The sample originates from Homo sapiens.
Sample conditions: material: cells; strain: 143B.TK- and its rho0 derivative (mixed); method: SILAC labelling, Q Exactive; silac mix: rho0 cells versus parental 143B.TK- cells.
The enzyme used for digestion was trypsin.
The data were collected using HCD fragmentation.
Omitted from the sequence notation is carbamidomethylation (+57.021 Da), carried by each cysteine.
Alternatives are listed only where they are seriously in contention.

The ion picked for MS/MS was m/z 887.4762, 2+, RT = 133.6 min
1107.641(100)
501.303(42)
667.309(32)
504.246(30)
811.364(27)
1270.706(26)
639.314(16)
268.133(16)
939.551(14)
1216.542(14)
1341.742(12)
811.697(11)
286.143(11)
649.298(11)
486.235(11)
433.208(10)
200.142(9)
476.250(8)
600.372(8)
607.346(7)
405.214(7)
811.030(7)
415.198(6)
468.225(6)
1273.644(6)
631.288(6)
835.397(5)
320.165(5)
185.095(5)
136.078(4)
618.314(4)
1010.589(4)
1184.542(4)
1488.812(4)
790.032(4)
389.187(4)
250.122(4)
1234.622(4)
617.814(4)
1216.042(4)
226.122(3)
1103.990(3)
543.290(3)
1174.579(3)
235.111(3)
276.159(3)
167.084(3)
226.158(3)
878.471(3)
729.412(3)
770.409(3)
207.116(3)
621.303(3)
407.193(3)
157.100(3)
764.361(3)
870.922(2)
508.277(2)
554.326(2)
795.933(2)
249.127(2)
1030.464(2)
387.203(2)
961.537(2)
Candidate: PSTFAYPAPLEVPKEK (prob. 0.99)
Mods: none; Precursor error: +1.7 ppm; Intensity explained: 73%; Bond coverage: 11 of 15; Observed mass: 1772.938 Da; Residues the ladder does not order: P1-S2, P9-L10, P13-K14, E15-K16
Fragment matches:
1107.641(100) = y10
501.303(42) = y4
667.309(32) = b6
504.246(30) = b5
811.364(27) = n/a
1270.706(26) = y11
639.314(16) = a6
268.133(16) = b3-H2O
939.551(14) = y8
1216.542(14) = n/a
1341.742(12) = y12
811.697(11) = n/a
286.143(11) = b3
649.298(11) = b6-H2O
486.235(11) = b5-H2O
433.208(10) = b4
200.142(9) = n/a
476.250(8) = a5
600.372(8) = y5
607.346(7) = internal-PAPLEV
405.214(7) = a4
811.030(7) = n/a
415.198(6) = b4-H2O
468.225(6) = n/a
1273.644(6) = b12
631.288(6) = n/a
835.397(5) = b8
320.165(5) = n/a
185.095(5) = b2
136.078(4) = imm. Y
618.314(4) = n/a
1010.589(4) = y9
1184.542(4) = n/a
1488.812(4) = y13
790.032(4) = n/a
389.187(4) = n/a
250.122(4) = n/a
1234.622(4) = n/a
617.814(4) = n/a
1216.042(4) = n/a
226.122(3) = n/a
1103.990(3) = n/a
543.290(3) = n/a
1174.579(3) = b11
235.111(3) = n/a
276.159(3) = y2
167.084(3) = b2-H2O
226.158(3) = n/a
878.471(3) = parent-H2O(2+)
729.412(3) = y6
770.409(3) = n/a
207.116(3) = n/a
621.303(3) = n/a
407.193(3) = internal-STFA
157.100(3) = a2
764.361(3) = b7
870.922(2) = n/a
508.277(2) = internal-PAPLE
554.326(2) = y10(2+)
795.933(2) = n/a
249.127(2) = n/a
1030.464(2) = n/a
387.203(2) = n/a
961.537(2) = n/a